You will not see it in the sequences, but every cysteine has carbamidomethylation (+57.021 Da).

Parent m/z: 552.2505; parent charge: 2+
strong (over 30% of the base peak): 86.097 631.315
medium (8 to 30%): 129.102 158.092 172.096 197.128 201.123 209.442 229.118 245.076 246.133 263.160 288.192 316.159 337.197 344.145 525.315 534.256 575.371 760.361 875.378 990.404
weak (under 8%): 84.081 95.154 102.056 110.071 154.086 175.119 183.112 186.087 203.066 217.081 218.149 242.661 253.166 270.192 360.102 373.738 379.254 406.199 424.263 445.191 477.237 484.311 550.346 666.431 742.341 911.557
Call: LDDEPGAGSSR (very strong)
Monoisotopic mass: 1102.4891 Da; Cleavages seen: 8 of 10; Species: Amycolatopsis mediterranei; Precursor neutral mass: 1102.486 Da; Stretches of unproven order: G8-S10
Ions assigned: y7 at 631.32, immonium L/I at 86.10, b3 at 344.15, y9 at 875.38, b2 at 229.12, y6 at 534.26, y7++ at 316.16, y8 at 760.36, a2 at 201.12, int DE at 245.08, y1-NH3 at 158.09, y10 at 990.40, y8-H2O at 742.34, y1 at 175.12, int GAG at 186.09, y4 at 406.20, int DDE at 360.10, y5 at 477.24, int DE-CO at 217.08, immonium E at 102.06

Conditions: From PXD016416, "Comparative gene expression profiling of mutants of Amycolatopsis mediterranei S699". Species of origin: Amycolatopsis mediterranei S699. The digestion used trypsin. MS/MS acquired on Q Exactive.